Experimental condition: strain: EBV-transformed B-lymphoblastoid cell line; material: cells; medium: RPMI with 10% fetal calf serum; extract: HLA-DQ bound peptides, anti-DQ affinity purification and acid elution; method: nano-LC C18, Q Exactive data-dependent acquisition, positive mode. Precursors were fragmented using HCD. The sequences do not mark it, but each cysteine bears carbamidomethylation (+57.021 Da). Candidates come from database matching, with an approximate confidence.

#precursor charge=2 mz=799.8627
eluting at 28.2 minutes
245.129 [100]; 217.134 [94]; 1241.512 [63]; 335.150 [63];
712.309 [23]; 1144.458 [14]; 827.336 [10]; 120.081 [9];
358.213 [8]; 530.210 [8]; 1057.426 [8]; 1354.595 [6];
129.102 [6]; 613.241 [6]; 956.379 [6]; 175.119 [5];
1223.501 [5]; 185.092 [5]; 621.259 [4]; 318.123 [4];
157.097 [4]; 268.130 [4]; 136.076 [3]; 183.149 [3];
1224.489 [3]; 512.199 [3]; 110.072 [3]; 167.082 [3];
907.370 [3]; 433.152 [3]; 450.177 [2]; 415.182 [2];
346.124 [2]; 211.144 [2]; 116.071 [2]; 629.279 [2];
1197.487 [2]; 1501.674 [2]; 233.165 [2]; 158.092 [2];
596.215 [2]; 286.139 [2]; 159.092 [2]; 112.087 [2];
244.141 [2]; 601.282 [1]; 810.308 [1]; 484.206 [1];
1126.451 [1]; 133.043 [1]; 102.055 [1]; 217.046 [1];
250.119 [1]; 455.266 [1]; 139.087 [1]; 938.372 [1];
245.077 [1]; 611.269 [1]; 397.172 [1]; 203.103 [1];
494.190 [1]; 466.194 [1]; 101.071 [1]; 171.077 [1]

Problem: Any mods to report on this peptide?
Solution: No, none to report.

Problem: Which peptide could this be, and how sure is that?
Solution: PFLPSTEDVYDCR
How sure: 99%

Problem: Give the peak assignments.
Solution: 175.12 is y1, 335.15 is y2, 450.18 is y3, 613.24 is y4, 712.31 is y5, 827.34 is y6, 956.38 is y7, 1057.43 is y8, 1144.46 is y9, 1241.51 is y10, 621.26 is y10(2+), 1354.60 is y11, 1501.67 is y12, 245.13 is b2, 358.21 is b3, 455.27 is b4, 158.09 is y1-17, 318.12 is y2-17, 433.15 is y3-17, 596.22 is y4-17, 810.31 is y6-17, 938.37 is y7-18, 1126.45 is y9-18, 1223.50 is y10-18, 1224.49 is y10-17, 217.13 is a2, 157.10 is internal PS-28, 167.08 is internal PS-18, 183.15 is internal LP-28, 185.09 is internal PS, 211.14 is internal LP, 245.08 is internal ED, 268.13 is internal PST-18, 286.14 is internal PST, 346.12 is internal TED, 415.18 is internal PSTE, 530.21 is internal PSTED, 629.28 is internal PSTEDV, 102.06 is Imm-E, 112.09 is Imm-R-17, 120.08 is Imm-F, 133.04 is Imm-C(cam), 136.08 is Imm-Y

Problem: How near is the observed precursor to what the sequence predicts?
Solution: Compared with the calculated m/z (799.8614), the error amounts to +1.6 ppm.

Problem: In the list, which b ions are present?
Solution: b2, b3 and b4.

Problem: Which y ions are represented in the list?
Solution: y1, y2, y3, y4, y5, y6, y7, y8, y9, y10, y11 and y12.

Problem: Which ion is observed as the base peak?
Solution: m/z 245.129 is b2: the first 2 residues (PF), charge 1+.